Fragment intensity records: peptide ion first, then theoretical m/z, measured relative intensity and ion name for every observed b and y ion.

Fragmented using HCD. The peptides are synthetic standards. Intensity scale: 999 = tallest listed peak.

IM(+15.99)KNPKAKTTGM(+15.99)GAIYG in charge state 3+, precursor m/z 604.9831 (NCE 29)
• 239.103 (999) <y2>
• 261.127 (137) <b2>
• 352.187 (42) <y3>
• 389.222 (44) <b3>
• 503.265 (138) <b4>
• 593.834 (17) <b11++>
• 695.863 (33) <b13++>
• 728.412 (18) <b6>
• 731.381 (614) <b14++>
• 776.911 (20) <y15++>
• 787.923 (980) <b15++>
• 799.449 (32) <b7>
• 869.455 (23) <b16++>

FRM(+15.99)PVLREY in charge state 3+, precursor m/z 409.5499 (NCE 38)
• 152.592 (30) <b2++>
• 182.081 (132) <y1>
• 226.110 (379) <b3++>
• 274.636 (12) <b4++>
• 304.177 (567) <b2>
• 311.124 (19) <y2>
• 451.212 (679) <b3>
• 458.763 (12) <b7++>
• 467.225 (151) <y3>
• 540.287 (8) <y8++>
• 580.309 (999) <y4>
• 647.333 (21) <b5>
• 679.377 (113) <y5>
• 760.417 (6) <b6>
• 776.430 (95) <y6>

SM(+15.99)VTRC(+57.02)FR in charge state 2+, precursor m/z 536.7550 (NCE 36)
• 175.119 (999) <y1>
• 235.075 (555) <b2>
• 319.663 (385) <y4++>
• 322.187 (265) <y2>
• 334.143 (52) <b3>
• 370.187 (171) <y5++>
• 419.721 (494) <y6++>
• 482.218 (601) <y3>
• 739.367 (63) <y5>
• 838.435 (43) <y6>

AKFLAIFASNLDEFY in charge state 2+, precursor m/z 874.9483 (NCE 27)
• 182.081 (321) <y1>
• 200.139 (115) <b2>
• 329.150 (999) <y2>
• 347.208 (62) <b3>
• 458.192 (46) <y3>
• 460.292 (237) <b4>
• 531.329 (291) <b5>
• 573.219 (29) <y4>
• 588.842 (15) <b11++>
• 644.413 (715) <b6>
• 646.356 (144) <b12++>
• 686.303 (32) <y5>
• 710.877 (138) <b13++>
• 784.411 (50) <b14++>
• 791.481 (265) <b7>
• 800.346 (23) <y6>
• 862.519 (210) <b8>
• 887.378 (36) <y7>
• 949.551 (74) <b9>
• 958.415 (42) <y8>
• 1063.594 (85) <b10>
• 1105.484 (128) <y9>
• 1176.678 (135) <b11>
• 1218.568 (27) <y10>
• 1289.605 (16) <y11>
• 1291.704 (159) <b12>
• 1420.747 (459) <b13>
• 1549.757 (8) <y13>
• 1567.816 (40) <b14>

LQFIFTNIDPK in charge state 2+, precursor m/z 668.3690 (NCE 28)
• 147.113 (11) <y1>
• 242.150 (728) <b2>
• 244.166 (296) <y2>
• 359.193 (51) <y3>
• 389.218 (320) <b3>
• 417.721 (8) <y7++>
• 472.277 (18) <y4>
• 502.302 (49) <b4>
• 547.798 (12) <y9++>
• 586.320 (49) <y5>
• 611.827 (28) <y10++>
• 649.371 (18) <b5>
• 687.367 (144) <y6>
• 750.419 (6) <b6>
• 834.436 (463) <y7>
• 864.461 (10) <b7>
• 947.520 (309) <y8>
• 977.545 (19) <b8>
• 1092.572 (33) <b9>
• 1094.588 (999) <y9>
• 1222.647 (10) <y10>

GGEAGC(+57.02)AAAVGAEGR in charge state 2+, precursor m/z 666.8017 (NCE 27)
• 115.050 (88) <b2>
• 175.119 (25) <y1>
• 232.140 (140) <y2>
• 244.093 (361) <b3>
• 315.130 (221) <b4>
• 361.183 (117) <y3>
• 372.151 (115) <b5>
• 432.220 (116) <y4>
• 481.230 (58) <y10++>
• 489.242 (999) <y5>
• 509.740 (9) <y11++>
• 532.182 (127) <b6>
• 545.259 (65) <y12++>
• 588.310 (579) <y6>
• 603.219 (152) <b7>
• 609.780 (27) <y13++>
• 659.347 (803) <y7>
• 674.256 (159) <b8>
• 730.384 (864) <y8>
• 745.293 (146) <b9>
• 801.421 (825) <y9>
• 844.362 (163) <b10>
• 901.383 (27) <b11>
• 961.452 (438) <y10>
• 972.420 (23) <b12>
• 1018.473 (900) <y11>
• 1089.511 (188) <y12>
• 1101.463 (11) <b13>

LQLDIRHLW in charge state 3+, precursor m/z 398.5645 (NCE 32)
• 205.097 (765) <y1>
• 242.150 (341) <b2>
• 318.181 (457) <y2>
• 362.716 (473) <y5++>
• 420.230 (63) <y6++>
• 438.756 (126) <b7++>
• 455.240 (115) <y3>
• 476.772 (152) <y7++>
• 540.801 (78) <y8++>
• 611.341 (414) <y4>
• 724.425 (525) <y5>
• 739.446 (72) <b6>
• 839.452 (999) <y6>
• 876.505 (153) <b7>
• 952.536 (89) <y7>

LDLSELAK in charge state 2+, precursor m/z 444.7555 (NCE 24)
• 147.113 (116) <y1>
• 218.150 (80) <y2>
• 229.118 (561) <b2>
• 330.700 (68) <y6++>
• 331.234 (49) <y3>
• 460.277 (79) <y4>
• 547.309 (461) <y5>
• 660.393 (990) <y6>
• 775.420 (999) <y7>